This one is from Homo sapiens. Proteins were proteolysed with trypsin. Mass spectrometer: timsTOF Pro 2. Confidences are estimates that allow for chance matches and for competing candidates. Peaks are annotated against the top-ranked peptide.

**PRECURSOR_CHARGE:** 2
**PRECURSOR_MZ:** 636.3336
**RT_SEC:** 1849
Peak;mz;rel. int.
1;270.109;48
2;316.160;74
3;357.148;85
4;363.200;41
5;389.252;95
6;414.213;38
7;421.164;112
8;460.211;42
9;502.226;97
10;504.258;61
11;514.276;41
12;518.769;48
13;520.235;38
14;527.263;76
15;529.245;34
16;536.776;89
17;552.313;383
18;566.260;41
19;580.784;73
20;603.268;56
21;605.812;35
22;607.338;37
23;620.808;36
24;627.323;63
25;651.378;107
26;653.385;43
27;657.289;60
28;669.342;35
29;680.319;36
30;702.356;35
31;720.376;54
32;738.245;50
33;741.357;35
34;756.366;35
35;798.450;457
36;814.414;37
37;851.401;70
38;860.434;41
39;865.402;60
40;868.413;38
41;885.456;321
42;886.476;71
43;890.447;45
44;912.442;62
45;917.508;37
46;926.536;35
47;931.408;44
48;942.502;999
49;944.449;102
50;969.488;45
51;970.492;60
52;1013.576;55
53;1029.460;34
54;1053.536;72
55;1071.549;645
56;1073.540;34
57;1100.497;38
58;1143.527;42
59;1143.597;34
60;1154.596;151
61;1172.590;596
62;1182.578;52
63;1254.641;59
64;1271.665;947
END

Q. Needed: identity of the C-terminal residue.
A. Residue: lysine (K).

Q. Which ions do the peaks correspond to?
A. {"y4": 389.252, "y5 +Y": 552.313, "y6 +V": 651.378, "y7 +F": 798.450, "y9 +GS": 942.502, "y10 +E": 1071.549, "y11 +T": 1172.590, "y10-H2O": 1053.536, "y10-H2O²⁺": 527.263, "y11-H2O": 1154.596, "b6-H2O": 603.268, "b8-H2O": 865.402, "precursor-H2O²⁺": 627.323, "precursor": 1271.665}

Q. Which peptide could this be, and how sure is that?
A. VTEGSFVYKGGK
Estimated confidence: almost certain, 99%

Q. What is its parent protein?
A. Rab GDP dissociation inhibitor beta (GDI2, P50395), residues 104 to 115.

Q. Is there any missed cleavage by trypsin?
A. 1, namely after K9.

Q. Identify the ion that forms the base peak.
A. The annotation at m/z 942.502 is y9, which stands for the last 9 residues (GSFVYKGGK), charge 1+.

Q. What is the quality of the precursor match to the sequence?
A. Since the calculated m/z is 636.3352, the error works out to -2.4 ppm.